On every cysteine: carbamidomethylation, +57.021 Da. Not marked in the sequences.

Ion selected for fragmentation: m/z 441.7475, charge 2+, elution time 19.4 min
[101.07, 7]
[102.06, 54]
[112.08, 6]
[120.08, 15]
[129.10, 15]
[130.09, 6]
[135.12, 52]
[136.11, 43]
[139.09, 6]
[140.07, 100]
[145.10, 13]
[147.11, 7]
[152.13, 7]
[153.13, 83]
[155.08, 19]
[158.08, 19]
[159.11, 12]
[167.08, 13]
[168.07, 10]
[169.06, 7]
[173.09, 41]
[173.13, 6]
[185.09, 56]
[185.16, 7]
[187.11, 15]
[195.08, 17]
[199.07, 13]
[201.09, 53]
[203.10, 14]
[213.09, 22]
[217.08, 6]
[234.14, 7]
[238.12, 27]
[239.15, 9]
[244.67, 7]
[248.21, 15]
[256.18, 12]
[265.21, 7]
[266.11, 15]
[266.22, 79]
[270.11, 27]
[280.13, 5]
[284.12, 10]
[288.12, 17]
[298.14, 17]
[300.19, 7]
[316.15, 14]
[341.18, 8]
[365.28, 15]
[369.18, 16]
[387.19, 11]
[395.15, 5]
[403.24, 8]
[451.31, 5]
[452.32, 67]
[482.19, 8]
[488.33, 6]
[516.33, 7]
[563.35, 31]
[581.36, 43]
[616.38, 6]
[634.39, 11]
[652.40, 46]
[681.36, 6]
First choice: ETAESVLK[Label:13C(6)]
ID confidence: firm
Molecular formula: C31[13C]6H65N9O15
Monoisotopic mass: 881.4801 Da
Precursor mass error: +0.3 ppm
Matched intensity: 52%
Cleavages seen: 6 of 7
From protein: Heat shock 70 kDa protein 4 (Hspa4, Q61316)
Order not fixed by the main ion series: E1-T2
Peaks accounted for:
m/z 102.06: a1
m/z 135.12: y1-18
m/z 136.11: y1-17
m/z 153.13: y1
m/z 203.10: a2
m/z 213.09: b2-18
m/z 248.21: y2-18
m/z 266.22: y2
m/z 270.11: internal-AES-18
m/z 284.12: b3-18
m/z 288.12: internal-AES
m/z 298.14: internal-ESV-18
m/z 300.19: internal-SVL
m/z 316.15: internal-ESV
m/z 365.28: y3
m/z 387.19: internal-AESV
m/z 452.32: y4
m/z 563.35: y5-18
m/z 581.36: y5
m/z 634.39: y6-18
m/z 652.40: y6

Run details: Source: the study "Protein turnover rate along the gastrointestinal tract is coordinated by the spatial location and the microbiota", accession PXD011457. This one is from Mus musculus. The sample: treatment: germ-free. Peptides were generated by digestion with trypsin. Note that fragmentation was by HCD.